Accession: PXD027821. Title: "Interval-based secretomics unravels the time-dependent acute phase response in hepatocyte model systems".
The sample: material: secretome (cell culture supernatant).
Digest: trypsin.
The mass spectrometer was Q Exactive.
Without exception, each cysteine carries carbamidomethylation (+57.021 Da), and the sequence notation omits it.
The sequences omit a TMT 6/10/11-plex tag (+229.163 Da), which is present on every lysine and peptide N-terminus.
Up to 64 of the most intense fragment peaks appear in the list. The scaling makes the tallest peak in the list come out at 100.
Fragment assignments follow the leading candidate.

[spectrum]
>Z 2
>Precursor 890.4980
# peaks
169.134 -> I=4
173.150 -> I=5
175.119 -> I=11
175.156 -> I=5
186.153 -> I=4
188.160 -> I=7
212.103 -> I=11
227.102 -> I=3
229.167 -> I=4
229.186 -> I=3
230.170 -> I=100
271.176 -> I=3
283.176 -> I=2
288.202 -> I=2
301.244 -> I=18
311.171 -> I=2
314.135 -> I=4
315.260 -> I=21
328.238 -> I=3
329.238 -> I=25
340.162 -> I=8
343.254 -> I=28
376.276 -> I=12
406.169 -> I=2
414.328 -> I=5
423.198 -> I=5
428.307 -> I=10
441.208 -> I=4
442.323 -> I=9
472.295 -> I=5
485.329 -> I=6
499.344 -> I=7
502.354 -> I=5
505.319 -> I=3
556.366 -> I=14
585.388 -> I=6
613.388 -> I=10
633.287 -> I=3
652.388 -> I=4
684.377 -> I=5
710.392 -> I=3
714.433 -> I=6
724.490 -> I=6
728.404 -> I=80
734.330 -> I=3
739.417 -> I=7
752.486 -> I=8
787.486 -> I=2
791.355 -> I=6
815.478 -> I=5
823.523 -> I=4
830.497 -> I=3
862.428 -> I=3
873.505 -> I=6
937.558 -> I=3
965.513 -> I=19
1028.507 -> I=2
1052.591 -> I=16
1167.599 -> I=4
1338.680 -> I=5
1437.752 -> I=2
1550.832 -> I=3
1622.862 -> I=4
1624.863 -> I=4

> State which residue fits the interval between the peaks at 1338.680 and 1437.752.
Peak-to-peak difference 99.072; matches valine (V), residue mass 99.068.

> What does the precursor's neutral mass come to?
1778.981 Da, calculated as (m/z − 1.00728) × 2.

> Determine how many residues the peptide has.
Residue count: 16.

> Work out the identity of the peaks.
y1 at 175.119 | y2 at 288.202 | y6 at 728.404 | y10 at 1028.507 | y14 at 1338.680 | y15 at 1437.752 | b1 at 343.254 | b2 at 442.323 | b3 at 499.344 | b4 at 556.366 | b6 at 752.486 | b7 at 823.523 | b9 at 937.558 | b10 at 1052.591 | y2-NH3 at 271.176 | y6-H2O at 710.392 | a1 at 315.260 | a2 at 414.328 | a6 at 724.490 | internal GGP at 212.103 | internal VGGP at 311.171 | internal PNQ at 340.162 | internal PNQT at 441.208 | intact tag at 230.170

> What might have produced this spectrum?
LVGGPVAGGDPNQTIR
ID confidence: 0.99

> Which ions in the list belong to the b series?
b1, b2, b3, b4, b6, b7, b9 and b10.

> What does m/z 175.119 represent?
The peak at m/z 175.119 belongs to y1, i.e. the last residue (R), charge 1+.

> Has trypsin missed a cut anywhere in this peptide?
No, none.